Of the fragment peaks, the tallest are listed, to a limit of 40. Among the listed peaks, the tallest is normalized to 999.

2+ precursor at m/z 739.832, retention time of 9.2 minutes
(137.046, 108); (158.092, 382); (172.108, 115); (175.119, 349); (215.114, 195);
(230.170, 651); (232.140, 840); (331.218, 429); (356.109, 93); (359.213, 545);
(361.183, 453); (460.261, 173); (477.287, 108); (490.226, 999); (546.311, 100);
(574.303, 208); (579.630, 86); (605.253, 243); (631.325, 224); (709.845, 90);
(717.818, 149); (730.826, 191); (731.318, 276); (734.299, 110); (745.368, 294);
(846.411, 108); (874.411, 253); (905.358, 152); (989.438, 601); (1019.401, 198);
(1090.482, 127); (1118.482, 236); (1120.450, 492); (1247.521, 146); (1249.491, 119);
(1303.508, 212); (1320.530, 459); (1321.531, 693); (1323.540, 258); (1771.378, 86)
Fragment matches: 158.09 (y1-NH3) | 175.12 (y1) | 215.11 (y2-NH3) | 230.17 (tag ion) | 232.14 (y2) | 331.22 (a1) | 359.21 (b1) | 361.18 (y3) | 460.26 (b2) | 490.23 (y4) | 546.31 (a3) | 574.30 (b3) | 605.25 (y5) | 631.33 (b4) | 730.83 (precursor-H2O^2+) | 731.32 (precursor-NH3^2+) | 734.30 (y6) | 745.37 (b5) | 846.41 (a6) | 874.41 (b6) | 905.36 (y8) | 989.44 (b7) | 1019.40 (y9) | 1090.48 (a8) | 1118.48 (b8) | 1120.45 (y10) | 1247.52 (b9)
Best match: [TMT6plex]-ETNGNEDEEGR (prob. 0.99)
Chemical formula: C54[13C]4H92N17[15N]O27
Bond coverage: 10 of 10
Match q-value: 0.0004
Stretches of unproven order: none

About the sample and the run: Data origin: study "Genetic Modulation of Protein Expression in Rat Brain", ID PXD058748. Sampled organism(s): Rattus norvegicus. Sample details: material: whole brain. The sample was digested using trypsin. MS instrument: Orbitrap Fusion | fragmentation: HCD.